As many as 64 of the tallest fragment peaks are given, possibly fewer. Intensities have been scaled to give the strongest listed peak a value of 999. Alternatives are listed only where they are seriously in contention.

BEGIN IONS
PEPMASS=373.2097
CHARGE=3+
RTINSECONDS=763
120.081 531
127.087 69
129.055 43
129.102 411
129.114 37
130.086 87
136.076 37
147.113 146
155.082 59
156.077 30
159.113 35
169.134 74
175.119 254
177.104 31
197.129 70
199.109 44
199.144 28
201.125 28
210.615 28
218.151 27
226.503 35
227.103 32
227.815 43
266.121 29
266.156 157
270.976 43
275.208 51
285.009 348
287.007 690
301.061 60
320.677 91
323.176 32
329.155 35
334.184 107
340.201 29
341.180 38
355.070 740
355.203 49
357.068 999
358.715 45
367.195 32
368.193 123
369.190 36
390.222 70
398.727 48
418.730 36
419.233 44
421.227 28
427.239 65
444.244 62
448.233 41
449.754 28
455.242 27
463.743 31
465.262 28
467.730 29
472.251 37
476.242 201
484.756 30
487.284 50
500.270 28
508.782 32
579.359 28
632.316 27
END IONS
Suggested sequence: TSVNHKIYR
Reliability: 90%
PTMs: none
Chemical formula: C49H80N16O14
Monoisotopic mass: 1116.6040 Da
Explained intensity: 10%
Bond coverage: 6 of 8
Measured neutral mass: 1116.607 Da
Order not fixed by the main ion series: V3-N4, I7-Y8
Assigned peaks: 175.12: y1 +R, 579.36: y4 +KIY, 358.72: y5(2+) +H, 465.26: y7(2+) +VN, 508.78: y8(2+) +S, 334.18: b6(2+), 472.25: b8(2+) +IY, 500.27: y8-NH3(2+), 463.74: b8-NH3(2+), 129.11: R immonium, 136.08: Y immonium

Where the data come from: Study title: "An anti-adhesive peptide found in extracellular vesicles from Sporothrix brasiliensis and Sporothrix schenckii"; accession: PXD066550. Sample: Sporothrix sp. The protein sample was treated with trypsin for digestion. Mass spectrometer Orbitrap Exploris 480, fragmentation HCD.